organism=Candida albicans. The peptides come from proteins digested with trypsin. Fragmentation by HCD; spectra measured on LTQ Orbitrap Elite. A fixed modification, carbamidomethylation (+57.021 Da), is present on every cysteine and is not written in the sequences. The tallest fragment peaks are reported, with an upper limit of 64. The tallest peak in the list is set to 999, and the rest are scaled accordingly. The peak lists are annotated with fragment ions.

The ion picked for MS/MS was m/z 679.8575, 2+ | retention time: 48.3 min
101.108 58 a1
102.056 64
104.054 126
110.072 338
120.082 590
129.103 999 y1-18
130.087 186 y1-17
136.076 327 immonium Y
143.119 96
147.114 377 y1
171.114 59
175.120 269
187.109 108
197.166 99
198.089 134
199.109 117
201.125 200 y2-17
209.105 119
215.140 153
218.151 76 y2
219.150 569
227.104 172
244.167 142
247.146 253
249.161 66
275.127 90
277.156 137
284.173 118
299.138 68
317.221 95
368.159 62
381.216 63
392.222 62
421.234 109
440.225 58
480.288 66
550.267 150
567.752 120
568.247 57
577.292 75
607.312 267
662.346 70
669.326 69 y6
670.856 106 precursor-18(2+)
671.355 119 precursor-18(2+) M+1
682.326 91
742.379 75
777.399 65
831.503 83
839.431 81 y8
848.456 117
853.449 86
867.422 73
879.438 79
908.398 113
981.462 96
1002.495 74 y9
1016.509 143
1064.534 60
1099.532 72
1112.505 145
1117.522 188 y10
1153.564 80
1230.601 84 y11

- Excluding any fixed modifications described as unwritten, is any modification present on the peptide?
  None.

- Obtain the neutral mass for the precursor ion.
  From (m/z − 1.00728) × 2 we get 1357.700 Da.

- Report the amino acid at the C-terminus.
  Lysine, symbol K.

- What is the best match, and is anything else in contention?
  KIDYGINYSSAK (confidence 0.99)
Likely co-fragmented peptide: FVMNSDMIHHK/2 at m/z 679.82, with b2 247.146, y2 284.173, y3 421.234, y7 867.422, y8 981.462, y9 1112.505